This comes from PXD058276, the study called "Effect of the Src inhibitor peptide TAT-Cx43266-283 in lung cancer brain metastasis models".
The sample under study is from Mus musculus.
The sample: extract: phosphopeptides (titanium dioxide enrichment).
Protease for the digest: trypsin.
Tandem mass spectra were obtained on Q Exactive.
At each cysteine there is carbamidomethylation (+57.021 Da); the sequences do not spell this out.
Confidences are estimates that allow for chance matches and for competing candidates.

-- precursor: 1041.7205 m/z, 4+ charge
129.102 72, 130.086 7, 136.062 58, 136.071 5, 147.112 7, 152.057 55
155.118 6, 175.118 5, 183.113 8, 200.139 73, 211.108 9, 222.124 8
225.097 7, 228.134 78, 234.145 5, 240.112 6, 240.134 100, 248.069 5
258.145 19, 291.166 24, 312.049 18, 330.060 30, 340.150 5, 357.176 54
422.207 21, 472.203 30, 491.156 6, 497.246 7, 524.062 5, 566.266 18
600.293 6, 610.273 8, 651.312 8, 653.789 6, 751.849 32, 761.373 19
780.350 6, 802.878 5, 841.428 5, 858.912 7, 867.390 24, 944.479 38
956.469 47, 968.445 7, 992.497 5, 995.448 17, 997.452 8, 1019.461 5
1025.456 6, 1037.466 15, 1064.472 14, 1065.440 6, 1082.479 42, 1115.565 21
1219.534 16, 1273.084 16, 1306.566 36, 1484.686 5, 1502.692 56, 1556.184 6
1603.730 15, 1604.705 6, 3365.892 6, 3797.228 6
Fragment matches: y1 +K 147.112, y2 +S 234.145, y3 +G 291.166, y4 +M 422.207, y6 +TQ 651.312, y7 +E 780.350, y8 +S 867.390, y9 +Q 995.448, y10 +S 1082.479, y11 +H 1219.534, y11 2+ 610.273, y12 +S 1306.566, y12 2+ 653.789, y14 +PV 1502.692, y14 2+ 751.849, y15 +T 1603.730, y16 2+ +L 858.912, y23 2+ 1273.084, y28 2+ 1556.184, y29 2+ +P 1604.705, b2 +NI 228.134, b3 +E 357.176, b9 956.469, y1-H2O 129.102, y1-NH3 130.086, y10-H2O 1064.472, y10-NH3 1065.440, y14-H2O 1484.686, b2-NH3 211.108, b3-NH3 340.150, b15-H3PO4 2+ 761.373, a2 200.139, p-NH3 4+ 1037.466, int. SH 225.097, int. EK-H2O 240.134, int. SC 248.069, int. EK 258.145, int. PTGTD 472.203, int. SCQD 491.156, int. PAGRD 497.246
Peptide call: NIEKPTGTDPAGRDS(+79.97)PIQSCQDLTPVSHSQSETQMGSK [confident, 98%]
Modified residues: phosphorylation on S15
Elemental formula: C166H272N51O68PS2
Calculated mass: 4162.8573 Da
Error: -1.1 ppm
Share of listed intensity explained: 74%
Cleavages seen: 19 of 37
Protein match: Netrin receptor DCC (Dcc, P70211)
Protein positions: 1164-1201
Taxon: Mus musculus
Observed mass: 4162.853 Da
Residues the ladder does not order: N1-I2, K4-D9, A11-S15, P16-D22, P25-V26, T33-Q34